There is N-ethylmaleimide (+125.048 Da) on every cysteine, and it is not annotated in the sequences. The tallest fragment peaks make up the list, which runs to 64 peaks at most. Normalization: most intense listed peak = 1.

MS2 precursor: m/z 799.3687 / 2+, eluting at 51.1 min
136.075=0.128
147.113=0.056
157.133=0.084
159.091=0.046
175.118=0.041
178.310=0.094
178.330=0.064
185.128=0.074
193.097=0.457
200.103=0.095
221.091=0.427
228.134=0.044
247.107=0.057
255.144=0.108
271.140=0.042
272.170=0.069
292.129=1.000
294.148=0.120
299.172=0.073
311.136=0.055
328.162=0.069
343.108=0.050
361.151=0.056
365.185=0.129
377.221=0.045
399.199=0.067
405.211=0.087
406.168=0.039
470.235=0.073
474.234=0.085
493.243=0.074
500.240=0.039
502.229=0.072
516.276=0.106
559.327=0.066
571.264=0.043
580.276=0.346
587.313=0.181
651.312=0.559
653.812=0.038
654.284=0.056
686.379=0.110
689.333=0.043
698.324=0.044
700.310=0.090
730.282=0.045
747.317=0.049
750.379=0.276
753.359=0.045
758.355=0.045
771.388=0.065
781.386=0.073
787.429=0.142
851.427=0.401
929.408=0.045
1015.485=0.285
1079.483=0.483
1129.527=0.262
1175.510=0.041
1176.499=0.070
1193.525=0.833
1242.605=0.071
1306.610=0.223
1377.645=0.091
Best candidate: GYALNCTVASQAM(+15.99)K
Confidence: high
Modified residues: oxidation on M13
Share of listed intensity explained: 83%
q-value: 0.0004
Neutral mass: 1596.723 Da
Residues the ladder does not order: G1-Y2
Matched peaks: y1 = 147.113, y2 = 294.148, y3 = 365.185, y4 = 493.243, y5 = 580.276, y6 = 651.312, y7 = 750.379, y8 = 851.427, y9 = 1079.483, y10 = 1193.525, y11 = 1306.610, y11^2+ = 653.812, y12 = 1377.645, y12^2+ = 689.333, b2 = 221.091, b3 = 292.129, b4 = 405.211, b6 = 747.317, y5-CH4SO = 516.276, y6-CH4SO = 587.313, y7-CH4SO = 686.379, y8-CH4SO = 787.429, y9-CH4SO = 1015.485, y10-CH4SO = 1129.527, y10-H2O = 1175.510, y10-NH3 = 1176.499, y11-CH4SO = 1242.605, b5-NH3 = 502.229, b6-NH3 = 730.282, a2 = 193.097, a4 = 377.221, int AL-CO = 157.133, int AL = 185.128, int QA = 200.103, int LN = 228.134, int ALN = 299.172, int NC = 343.108, imm(Y) = 136.075

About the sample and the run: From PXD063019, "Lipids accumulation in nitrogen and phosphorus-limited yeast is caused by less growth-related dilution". Species in the dataset: Yarrowia lipolytica and Rhodotorula toruloides. Sample details: strain: IFO0880; material: cells; method: label-free data-dependent acquisition, Orbitrap Fusion Lumos. The proteins were cleaved with trypsin. Peptide fragmentation: HCD.